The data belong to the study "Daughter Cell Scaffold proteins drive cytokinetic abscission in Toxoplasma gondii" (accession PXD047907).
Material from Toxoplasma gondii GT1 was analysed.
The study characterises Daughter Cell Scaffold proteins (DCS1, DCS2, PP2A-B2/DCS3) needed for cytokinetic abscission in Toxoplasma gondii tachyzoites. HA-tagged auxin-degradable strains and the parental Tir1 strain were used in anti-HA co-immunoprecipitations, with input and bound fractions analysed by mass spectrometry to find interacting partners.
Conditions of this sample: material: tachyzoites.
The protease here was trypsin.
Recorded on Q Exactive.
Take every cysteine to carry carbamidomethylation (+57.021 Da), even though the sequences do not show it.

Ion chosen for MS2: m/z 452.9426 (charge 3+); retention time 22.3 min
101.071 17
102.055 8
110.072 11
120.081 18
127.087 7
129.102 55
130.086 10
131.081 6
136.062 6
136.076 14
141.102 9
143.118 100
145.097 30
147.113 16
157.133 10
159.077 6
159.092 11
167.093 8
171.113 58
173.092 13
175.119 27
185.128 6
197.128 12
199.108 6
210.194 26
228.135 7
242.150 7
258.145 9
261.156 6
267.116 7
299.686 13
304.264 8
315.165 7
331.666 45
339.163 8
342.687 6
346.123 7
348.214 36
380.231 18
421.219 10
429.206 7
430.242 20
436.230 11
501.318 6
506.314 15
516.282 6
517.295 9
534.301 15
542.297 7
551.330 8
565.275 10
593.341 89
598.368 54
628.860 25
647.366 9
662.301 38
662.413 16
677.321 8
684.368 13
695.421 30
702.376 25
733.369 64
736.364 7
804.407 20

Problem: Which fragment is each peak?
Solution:
101.07 imm Q
136.08 imm Y
175.12 y1
299.69 y5++
348.21 y6++
380.23 b6++
421.22 b3
501.32 y4
534.30 b4
598.37 y5
695.42 y6

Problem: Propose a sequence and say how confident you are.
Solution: RYTIKPPQVVR
Chance of being right: 0.99
Close rivals: none

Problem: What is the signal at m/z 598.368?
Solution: At m/z 598.368 the ion is y5, which denotes the last 5 residues (PQVVR), charge 1+.

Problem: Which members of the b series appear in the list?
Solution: b3, b4 and b6.

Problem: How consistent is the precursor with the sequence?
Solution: The m/z calculates to 452.9419, so the error is +1.6 ppm.

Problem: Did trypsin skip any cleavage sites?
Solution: 1 left uncut: after R1.